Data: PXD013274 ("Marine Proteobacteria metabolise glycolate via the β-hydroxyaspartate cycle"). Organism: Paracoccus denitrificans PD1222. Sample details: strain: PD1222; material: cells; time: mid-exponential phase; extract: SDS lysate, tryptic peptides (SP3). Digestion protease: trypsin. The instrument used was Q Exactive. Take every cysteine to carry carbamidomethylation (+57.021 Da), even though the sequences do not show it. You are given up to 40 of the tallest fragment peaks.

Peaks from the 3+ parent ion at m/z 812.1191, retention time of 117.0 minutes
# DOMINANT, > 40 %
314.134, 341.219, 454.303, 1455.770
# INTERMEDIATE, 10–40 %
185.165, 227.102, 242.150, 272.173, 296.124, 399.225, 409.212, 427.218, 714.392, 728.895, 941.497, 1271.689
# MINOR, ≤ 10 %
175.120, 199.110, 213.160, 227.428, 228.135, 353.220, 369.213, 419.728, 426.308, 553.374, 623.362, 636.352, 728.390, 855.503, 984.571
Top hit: LVQLVPESIPSPAGFYLTIHPR - highly likely
Formula: C115H180N28O30 | Calculated monoisotopic mass: 2433.3420 Da | Precursor error: -2.7 ppm | Intensity explained: 80% | Cleavages seen: 9 of 21 | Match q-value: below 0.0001 | Source protein: Transcriptional regulator, LysR family (Pden_1190, A1B1A1) | Taxon: Paracoccus denitrificans | Neutral mass: 2433.335 Da
Fragment ions:
341.219,b3+
1455.770,y13+
454.303,b4+
314.134,internal PES
227.102,internal PE
296.124,internal PES-H2O
1271.689,y11+
941.497,y17++
242.150,internal QL
427.218,internal PESI
272.173,y2+
185.165,a2+
553.374,b5+
728.390,y13++
228.135,internal VQ
213.160,b2+
175.120,y1+
426.308,a4+
636.352,y11++
623.362,y5+
199.110,internal PE-CO